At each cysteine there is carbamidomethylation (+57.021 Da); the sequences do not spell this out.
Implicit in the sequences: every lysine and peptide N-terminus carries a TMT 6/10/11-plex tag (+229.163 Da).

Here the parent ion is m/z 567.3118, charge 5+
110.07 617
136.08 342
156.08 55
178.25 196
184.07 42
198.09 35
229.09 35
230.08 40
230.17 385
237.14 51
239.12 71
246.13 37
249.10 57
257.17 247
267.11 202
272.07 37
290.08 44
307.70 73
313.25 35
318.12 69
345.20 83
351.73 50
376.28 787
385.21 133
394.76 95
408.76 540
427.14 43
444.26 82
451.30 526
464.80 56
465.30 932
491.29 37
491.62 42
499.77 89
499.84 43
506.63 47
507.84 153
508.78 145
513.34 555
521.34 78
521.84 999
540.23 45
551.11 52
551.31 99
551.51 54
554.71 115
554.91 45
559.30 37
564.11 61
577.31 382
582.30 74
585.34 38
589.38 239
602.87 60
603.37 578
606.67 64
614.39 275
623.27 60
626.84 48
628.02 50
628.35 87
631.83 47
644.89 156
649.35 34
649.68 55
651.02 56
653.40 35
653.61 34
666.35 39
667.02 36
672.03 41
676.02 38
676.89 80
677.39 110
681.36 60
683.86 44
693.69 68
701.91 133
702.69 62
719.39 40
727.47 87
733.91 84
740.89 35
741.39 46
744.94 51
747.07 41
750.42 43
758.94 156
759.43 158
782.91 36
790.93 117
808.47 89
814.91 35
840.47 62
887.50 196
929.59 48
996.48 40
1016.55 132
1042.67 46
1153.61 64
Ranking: {"DKNILYM[+15.9949]NNVHECLTHK": "99%"}
Modifications: oxidation on M7; Chemical formula: C115[13C]12H205N30[15N]3O35S2; Calculated mass: 2831.5031 Da; Precursor mass error: +6.9 ppm; Explained intensity: 69%; Neutral mass: 2831.523 Da
Explained peaks:
ion	m/z
H immonium	110.07
Y immonium	136.08
internal-NN	229.09
whole tag	230.17
internal-VH	237.14
internal-TH	239.12
internal-HE-H2O	249.10
y2++	257.17
internal-HE	267.11
internal-EC-H2O	272.07
internal-EC	290.08
y3++	307.70
b1	345.20
b2++	351.73
y1	376.28
y7+++	385.21
b3++	408.76
internal-HEC	427.14
y5++	444.26
b4++	465.30
y6-H2O++	499.77
y6++	508.78
y2	513.34
b5++	521.84
internal-HECL	540.23
y7++	577.31
b6++	603.37
y3	614.39
y8++	626.84
b12+++	649.35
b12+++ isotope	649.68
b7++	676.89
b7++ isotope	677.39
y9++	683.86
b13+++	702.69
y4	727.47
b8++	733.91
y10++	740.89
y10++ isotope	741.39
b9++	790.93
b10++	840.47
y5	887.50
b4	929.59
y6	1016.55
b5	1042.67
y7	1153.61

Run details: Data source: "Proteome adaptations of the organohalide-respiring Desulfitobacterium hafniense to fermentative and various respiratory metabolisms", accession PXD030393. Derived from Desulfitobacterium hafniense DCB-2. Protease for the digest: trypsin. Which instrument and fragmentation? Orbitrap Fusion Lumos and HCD.